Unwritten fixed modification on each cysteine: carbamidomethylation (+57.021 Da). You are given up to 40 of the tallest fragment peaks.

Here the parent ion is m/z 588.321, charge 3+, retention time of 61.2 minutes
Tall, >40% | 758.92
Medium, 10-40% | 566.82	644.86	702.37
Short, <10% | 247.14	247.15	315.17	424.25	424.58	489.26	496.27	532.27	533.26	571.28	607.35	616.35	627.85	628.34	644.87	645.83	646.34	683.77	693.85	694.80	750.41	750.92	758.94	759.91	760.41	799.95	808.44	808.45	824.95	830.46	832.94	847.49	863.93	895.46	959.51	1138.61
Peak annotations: 758.92 = y(14)(2+) | 702.37 = y(13)(2+) | 644.86 = y(12)(2+) | 566.82 = y(10)(2+) | 808.45 = y(15)(2+) | 750.41 = y(14)-17(2+) | 693.85 = y(13)-17(2+) | 247.14 = b(2) | 424.25 = y(7)(2+) | 799.95 = y(15)-17(2+) | 847.49 = y(7) | 532.27 = b(5) | 830.46 = y(7)-17 | 616.35 = y(11)(2+) | 607.35 = y(11)-18(2+) | 646.34 = y(5)-17 | 959.51 = y(8)-17
Match: FVLDGVGVELANAFRR, good
Modifications: none | Formula: C80H127N23O22 | Calculated monoisotopic mass: 1761.9526 Da | Matched intensity: 72% | Bond coverage: 7 of 15 | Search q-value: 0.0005 | Protein: DNA-directed RNA polymerase subunit Rpo3 (rpo3, A0ABY6HYW1) | Precursor neutral mass: 1761.941 Da | Order not shown by the fragments: G7-E9, L10-R16

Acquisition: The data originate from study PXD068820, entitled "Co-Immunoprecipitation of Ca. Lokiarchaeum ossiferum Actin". In terms of species, the sample is from Candidatus Lokiarchaeum ossiferum. Experimental condition: material: formaldehyde-crosslinked cell lysate; treatment: IgG beads (control); extract: immunoprecipitation, on-bead digest. Digest: trypsin. What were the spectra measured on? timsTOF HT.